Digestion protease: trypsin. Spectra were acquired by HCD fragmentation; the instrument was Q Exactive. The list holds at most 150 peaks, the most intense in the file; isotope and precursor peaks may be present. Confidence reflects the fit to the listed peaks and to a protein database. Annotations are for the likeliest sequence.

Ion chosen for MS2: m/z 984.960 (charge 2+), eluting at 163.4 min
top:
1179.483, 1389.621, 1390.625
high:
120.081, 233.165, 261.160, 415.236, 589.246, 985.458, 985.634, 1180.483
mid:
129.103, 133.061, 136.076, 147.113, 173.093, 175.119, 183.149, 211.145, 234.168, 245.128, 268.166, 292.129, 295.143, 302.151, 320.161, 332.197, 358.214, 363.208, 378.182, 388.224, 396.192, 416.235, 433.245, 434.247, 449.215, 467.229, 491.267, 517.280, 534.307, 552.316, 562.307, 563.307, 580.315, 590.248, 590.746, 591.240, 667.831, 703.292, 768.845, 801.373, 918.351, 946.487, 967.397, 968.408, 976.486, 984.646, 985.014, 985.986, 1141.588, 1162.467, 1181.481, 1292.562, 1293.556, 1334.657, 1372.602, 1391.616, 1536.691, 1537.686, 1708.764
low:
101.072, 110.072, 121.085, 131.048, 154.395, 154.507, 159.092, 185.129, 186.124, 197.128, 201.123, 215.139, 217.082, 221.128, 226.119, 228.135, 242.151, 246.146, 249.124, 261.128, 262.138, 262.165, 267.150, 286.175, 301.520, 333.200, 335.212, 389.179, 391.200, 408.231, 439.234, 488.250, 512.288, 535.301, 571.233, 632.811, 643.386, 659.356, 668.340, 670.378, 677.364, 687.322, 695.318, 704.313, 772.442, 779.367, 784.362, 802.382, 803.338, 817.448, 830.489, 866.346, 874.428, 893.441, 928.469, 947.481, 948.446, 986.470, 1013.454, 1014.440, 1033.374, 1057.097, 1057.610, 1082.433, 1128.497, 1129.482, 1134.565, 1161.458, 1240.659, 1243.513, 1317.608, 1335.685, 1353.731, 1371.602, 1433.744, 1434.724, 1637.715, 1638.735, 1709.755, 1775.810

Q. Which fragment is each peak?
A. 147.113 is y1; 262.138 is y2; 589.246 is y5; 703.292 is y6; 866.346 is y7; 967.397 is y8; 1082.433 is y9; 1179.483 is y10; 1292.562 is y11; 1389.621 is y12; 695.318 is y12++; 1536.691 is y13; 768.845 is y13++; 1637.715 is y14; 1708.764 is y15; 261.160 is b2; 332.197 is b3; 433.245 is b4; 580.315 is b5; 677.364 is b6; 129.103 is y1-H2O; 571.233 is y5-H2O; 1161.458 is y10-H2O; 1162.467 is y10-NH3; 1371.602 is y12-H2O; 1372.602 is y12-NH3; 415.236 is b4-H2O; 562.307 is b5-H2O; 659.356 is b6-H2O; 772.442 is b7-H2O; 233.165 is a2; 552.316 is a5; 173.093 is internal AT; 183.149 is internal PI-CO; 185.129 is internal IA; 211.145 is internal PI; 217.082 is internal DT; 221.128 is internal TF-CO; 245.128 is internal FP; 249.124 is internal TF; 268.166 is internal IAT-H2O; 286.175 is internal IAT; 302.151 is internal ATF-H2O; 320.161 is internal ATF; 358.214 is internal FPI; 591.240 is internal PDTYN; 120.081 is imm(F); 136.076 is imm(Y); 121.085 is imm(F) isotope; 234.168 is a2 isotope; 262.165 is b2 isotope; 333.200 is b3 isotope; 434.247 is b4 isotope; 563.307 is b5-H2O isotope; 590.248 is y5 isotope; 968.408 is y8 isotope; 1180.483 is y10 isotope; 1181.481 is y10 2nd isotope; 1293.556 is y11 isotope; 1390.625 is y12 isotope; 1391.616 is y12 2nd isotope; 1537.686 is y13 isotope; 1709.755 is y15 isotope

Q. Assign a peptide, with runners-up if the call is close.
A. FIATFPIPDTYNPDDDK
Estimated probability: 99%
Next best: none

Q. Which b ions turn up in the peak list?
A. b2, b3, b4, b5 and b6.

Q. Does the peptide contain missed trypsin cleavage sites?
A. It has none.